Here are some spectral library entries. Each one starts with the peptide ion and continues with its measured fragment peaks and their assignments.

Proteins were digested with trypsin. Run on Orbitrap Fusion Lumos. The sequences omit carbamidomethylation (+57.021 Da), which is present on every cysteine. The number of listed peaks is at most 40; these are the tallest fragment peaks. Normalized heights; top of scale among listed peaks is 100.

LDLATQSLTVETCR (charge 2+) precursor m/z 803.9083
110.071 8
129.101 11
159.091 5
173.090 5 int. AT
175.119 21 y1
183.112 6
185.127 8 int. LA
201.123 15 a2
212.103 5 int. TQ-H2O
229.118 40 b2
230.113 8 int. TQ
268.166 6 int. LAT-H2O
286.174 5 int. LAT
288.203 7
300.153 14 int. DLA
312.154 5 int. TVE-H2O
318.121 7 y2-NH3
330.164 6 int. TVE
342.202 33 b3
366.175 7
375.234 11
383.191 13
413.238 5 b4
429.195 6
436.198 19 y3
496.275 6 b5-H2O
565.238 26 y4
664.303 18 y5
675.382 6
765.357 53 y6
785.413 13
786.400 11
878.437 46 y7
965.470 100 y8
1076.514 25
1093.526 59 y9
1194.576 82 y10
1247.589 5
1265.617 34 y11
1424.987 5
Assignment confidence: very strong, 99%

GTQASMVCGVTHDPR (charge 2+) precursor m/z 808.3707
101.071 5 immonium Q
141.066 5 b2-H2O
158.091 1 y1-NH3
159.076 1 b2
175.119 5 y1
200.102 2 int. QA
230.114 1 int. TQ
254.160 1 y2-H2O
255.145 2 y2-NH3
269.124 8 b3-H2O
272.171 100 y2
287.135 5 b3
340.162 1 b4-H2O
354.140 2 int. THD
358.171 3 b4
410.165 1
427.193 3 b5-H2O
445.205 1 b5
470.172 1
510.231 2
524.258 1 y4
558.234 3 b6-H2O
576.245 1 b6
625.305 5 y5
657.300 2 b7-H2O
670.260 4
729.341 1 y13^2
769.329 3
781.396 7 y7
900.374 2
941.424 16 y8
987.402 4
1040.494 12 y9
1058.450 3
1169.469 1
1171.543 7 y10
1258.559 11 y11
1326.538 2
1329.603 4 y12
1344.566 12 b13
Assignment confidence: very strong, 99%

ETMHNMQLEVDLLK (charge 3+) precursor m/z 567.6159
101.071 9 immonium Q
102.055 11 a1
104.053 10 immonium M
110.071 9 immonium H
129.102 8 y1-H2O
136.076 9
147.113 13 y1
197.128 9
212.102 7
229.117 8 int. EV
243.134 10 int. LE
260.197 21 y2
297.191 11
325.187 12
325.638 12
326.134 12 int. EVD-H2O
328.186 13 int. VDL
344.145 12 int. EVD
373.280 18 y3
408.223 8
453.184 9
457.230 16 int. LEVD
481.186 13 b4-H2O
488.308 27 y4
570.311 8
587.374 41 y5
595.227 100 b5-H2O
613.240 11 b5
698.407 16 y6-H2O
716.417 60 y6
726.269 52 b6-H2O
743.294 18
744.285 20 b6
829.500 31 y7
830.518 11
837.301 12
854.326 33 b7-H2O
872.333 14 b7
895.526 7
940.534 14 y8-NH3
Assignment confidence: very strong, 99%

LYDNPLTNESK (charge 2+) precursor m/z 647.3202
129.102 4 y1-H2O
136.075 69 immonium Y
147.113 5 y1
183.112 5
183.148 3
230.077 4 int. DN
234.144 12 y2
249.159 71 a2
277.154 19 b2
279.097 6 int. YD
312.192 3 int. PLT
345.178 4 y3-H2O
363.186 4 y3
392.181 14 b3
393.138 5 int. YDN
426.237 4 int. NPLT
440.212 3 int. DNPL
460.206 3 y4-NH3
461.202 5
477.228 18 y4
506.221 4 b4
541.257 2
555.278 9 int. PLTNE
560.266 3 y5-H2O
561.252 4 y5-NH3
578.276 31 y5
586.250 3 b5-NH3
691.360 12 y6
770.406 6 y7-H2O
771.392 9 y7-NH3
784.340 3
788.413 100 y7
868.404 4
885.429 5 y8-NH3
902.455 27 y8
1000.460 12 y9-NH3
1017.481 61 y9
1028.452 8
1163.514 3 y10-NH3
1180.546 15 y10
Assignment confidence: very strong, 99%